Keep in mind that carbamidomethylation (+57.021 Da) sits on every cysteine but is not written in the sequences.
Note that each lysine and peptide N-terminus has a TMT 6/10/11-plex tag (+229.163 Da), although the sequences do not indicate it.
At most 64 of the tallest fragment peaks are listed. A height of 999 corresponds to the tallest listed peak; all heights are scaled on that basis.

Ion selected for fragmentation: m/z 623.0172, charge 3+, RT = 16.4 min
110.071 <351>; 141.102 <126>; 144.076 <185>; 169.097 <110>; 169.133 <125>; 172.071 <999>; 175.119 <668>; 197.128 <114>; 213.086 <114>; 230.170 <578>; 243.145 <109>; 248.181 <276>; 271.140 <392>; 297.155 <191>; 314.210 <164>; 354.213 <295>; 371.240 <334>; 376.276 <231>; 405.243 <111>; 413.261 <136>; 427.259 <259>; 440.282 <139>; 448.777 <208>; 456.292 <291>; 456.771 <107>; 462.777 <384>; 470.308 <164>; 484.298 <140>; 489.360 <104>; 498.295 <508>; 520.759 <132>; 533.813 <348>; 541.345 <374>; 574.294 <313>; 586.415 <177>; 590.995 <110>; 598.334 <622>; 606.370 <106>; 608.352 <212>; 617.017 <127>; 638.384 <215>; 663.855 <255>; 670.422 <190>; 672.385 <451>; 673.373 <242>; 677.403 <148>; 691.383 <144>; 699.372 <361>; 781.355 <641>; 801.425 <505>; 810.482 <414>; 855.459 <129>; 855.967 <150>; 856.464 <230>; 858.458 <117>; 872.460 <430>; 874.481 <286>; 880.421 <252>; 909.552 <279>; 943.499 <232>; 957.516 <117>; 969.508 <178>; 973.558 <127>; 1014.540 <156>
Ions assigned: 141.10 int(AP-CO), 169.10 int(AP), 169.13 int(VP-CO), 175.12 y1, 197.13 int(VP), 230.17 intact tag, 354.21 y3-NH3, 371.24 y3, 427.26 b6 2+, 440.28 b2-NH3, 462.78 b7 2+, 470.31 y4, 498.30 b8 2+, 533.81 b9 2+, 541.35 y5, 598.33 b10 2+, 617.02 parent-H2O 3+, 638.38 b4-NH3, 663.86 b11 2+, 672.39 y6, 699.37 b12 2+, 801.43 y7, 872.46 y8, 943.50 y9, 1014.54 y10
Plausible peptides:
1. RAPTPTAAAEMAVPVR - 0.99
Precursor mass error: -2.7 ppm
Explained intensity: 47%
Bond coverage: 9 of 15
Source protein: Exodeoxyribonuclease 7 large subunit (xseA, A0A3T1CF67)
Precursor neutral mass: 1866.030 Da

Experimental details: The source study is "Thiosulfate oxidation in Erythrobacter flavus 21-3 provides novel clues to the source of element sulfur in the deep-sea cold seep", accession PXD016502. Derived from Qipengyuania flava. Recorded for this sample: strain: 21-3; genome: CP032228; material: cells; genotype: wild type; medium: 2216E marine broth in artificial seawater. Protease for the digest: trypsin. Data were collected with HCD fragmentation on Q Exactive Plus.